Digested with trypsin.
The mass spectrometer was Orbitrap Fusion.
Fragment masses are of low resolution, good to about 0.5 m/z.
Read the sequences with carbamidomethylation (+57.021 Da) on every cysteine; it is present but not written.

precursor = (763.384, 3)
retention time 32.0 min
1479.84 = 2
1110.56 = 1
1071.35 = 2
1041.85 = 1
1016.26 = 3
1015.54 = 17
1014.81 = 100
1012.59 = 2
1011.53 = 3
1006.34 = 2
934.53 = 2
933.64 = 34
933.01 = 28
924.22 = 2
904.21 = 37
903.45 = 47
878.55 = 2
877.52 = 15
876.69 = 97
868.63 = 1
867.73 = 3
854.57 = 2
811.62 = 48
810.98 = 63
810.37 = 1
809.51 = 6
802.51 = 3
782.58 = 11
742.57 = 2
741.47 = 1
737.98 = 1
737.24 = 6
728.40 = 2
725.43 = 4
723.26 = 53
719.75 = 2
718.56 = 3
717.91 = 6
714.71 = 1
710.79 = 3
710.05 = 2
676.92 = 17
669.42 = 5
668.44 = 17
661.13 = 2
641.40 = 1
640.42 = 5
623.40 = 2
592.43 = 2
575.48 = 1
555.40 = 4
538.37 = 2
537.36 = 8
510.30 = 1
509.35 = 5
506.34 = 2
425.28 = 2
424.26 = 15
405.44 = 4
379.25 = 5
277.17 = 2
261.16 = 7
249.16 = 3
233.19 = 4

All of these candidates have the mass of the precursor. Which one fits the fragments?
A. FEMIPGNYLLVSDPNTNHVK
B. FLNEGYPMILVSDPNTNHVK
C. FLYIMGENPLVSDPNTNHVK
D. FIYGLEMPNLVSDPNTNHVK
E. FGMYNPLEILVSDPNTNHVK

The peptide is FLYIMGENPLVSDPNTNHVK (C).

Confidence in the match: 0.99
Interpreted peaks:
233.19  a2
249.16  y4²⁺
261.16  b2
405.44  y7²⁺
424.26  b3
425.28  b3 iso1
509.35  a4
537.36  b4
538.37  b4 iso1
640.42  a5
661.13  y12²⁺
668.44  b5
669.42  b5 iso1
676.92  y18³⁺
717.91  y13²⁺
725.43  b6
782.58  y14²⁺
809.51  y7
810.37  y7 iso1
810.98  y15²⁺
876.69  y16²⁺
933.01  y17²⁺
1011.53  y9
1012.59  y9 iso1
1014.81  y18²⁺
1110.56  y10
1479.84  b13